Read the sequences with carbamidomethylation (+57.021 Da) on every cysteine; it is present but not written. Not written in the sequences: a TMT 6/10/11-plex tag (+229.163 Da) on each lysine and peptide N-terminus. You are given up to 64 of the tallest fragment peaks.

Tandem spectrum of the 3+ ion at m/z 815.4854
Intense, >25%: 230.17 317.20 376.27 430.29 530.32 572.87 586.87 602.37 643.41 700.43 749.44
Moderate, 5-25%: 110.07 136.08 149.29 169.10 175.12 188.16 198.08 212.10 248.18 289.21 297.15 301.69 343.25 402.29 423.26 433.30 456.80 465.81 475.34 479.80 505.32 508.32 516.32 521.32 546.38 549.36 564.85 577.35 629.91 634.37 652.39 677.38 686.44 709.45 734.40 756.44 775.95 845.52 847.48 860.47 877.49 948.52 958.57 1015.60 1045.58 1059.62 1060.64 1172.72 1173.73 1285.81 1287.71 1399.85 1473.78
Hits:
1. EKEITIINPAQFPEK - 0.99
Modifications: only the fixed ones
Share of listed intensity explained: 64%
Protein: Translation factor Guf1, mitochondrial (Guf1, Q8C3X4)
Protein positions: 431-445
Observed mass: 2443.434 Da
Order not fixed by the main ion series: E1-E3
Fragment ions: 376.27 y1 | 505.32 y2 | 602.37 y3 | 301.69 y3^2+ | 749.44 y4 | 877.49 y5 | 948.52 y6 | 1045.58 y7 | 845.52 b3 | 423.26 b3^2+ | 479.80 b4^2+ | 530.32 b5^2+ | 1172.72 b6 | 586.87 b6^2+ | 1285.81 b7 | 643.41 b7^2+ | 1399.85 b8 | 700.43 b8^2+ | 860.47 y5-NH3 | 521.32 b5-H2O^2+ | 169.10 int PA | 212.10 int NP | 297.15 int PAQ | 230.17 cleaved tag | 1173.73 b6 13C

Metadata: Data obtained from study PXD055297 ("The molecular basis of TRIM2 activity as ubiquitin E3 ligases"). The study's record names Homo sapiens and Mus musculus. The study identifies ubiquitination substrates of the E3 ligase TRIM2 with ubiquitin-specific proximity labelling and TMT proteomics in transfected HEK293-T cells, maps TMEM106B ubiquitination sites and interactors, and profiles the full proteome of wild type versus TRIM2/TRIM3 double knockout mouse stem cell-derived neurons. Conditions of this sample: method: TMT isobaric labelling, high pH reversed-phase fractionation, nanoLC-MS/MS DDA; fraction: fraction 3. Cleavage enzyme: trypsin. Fragmented by HCD.